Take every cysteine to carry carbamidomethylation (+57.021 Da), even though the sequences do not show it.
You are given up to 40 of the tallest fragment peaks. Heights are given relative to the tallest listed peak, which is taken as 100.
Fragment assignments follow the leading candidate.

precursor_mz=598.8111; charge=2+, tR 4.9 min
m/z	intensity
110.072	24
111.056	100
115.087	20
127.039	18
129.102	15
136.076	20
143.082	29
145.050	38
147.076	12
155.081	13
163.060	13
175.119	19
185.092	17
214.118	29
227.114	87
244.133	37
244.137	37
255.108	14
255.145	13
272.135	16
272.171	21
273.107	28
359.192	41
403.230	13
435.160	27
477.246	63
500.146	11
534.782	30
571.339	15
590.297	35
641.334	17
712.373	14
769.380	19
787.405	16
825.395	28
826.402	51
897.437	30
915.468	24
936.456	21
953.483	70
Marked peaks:
147.076 → y1 +Q
244.133 → y2 +P
641.334 → y6
712.373 → y7 +A
244.137 → b2 +SR
953.483 → b10
477.246 → b10++
227.114 → b2-NH3
936.456 → b10-NH3
590.297 → precursor-NH3++
Matches:
  SRPGSAGPSRPQ | 80%
Neutral mass: 1195.608 Da

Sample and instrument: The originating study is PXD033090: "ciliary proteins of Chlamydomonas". In terms of species, the sample is from Chlamydomonas reinhardtii. Sample conditions: strain: 21gr (CC-1690, mt+); genotype: wild type; material: cilia. The digesting enzyme was trypsin. The measurements used Q Exactive HF as the mass spectrometer and HCD for fragmentation.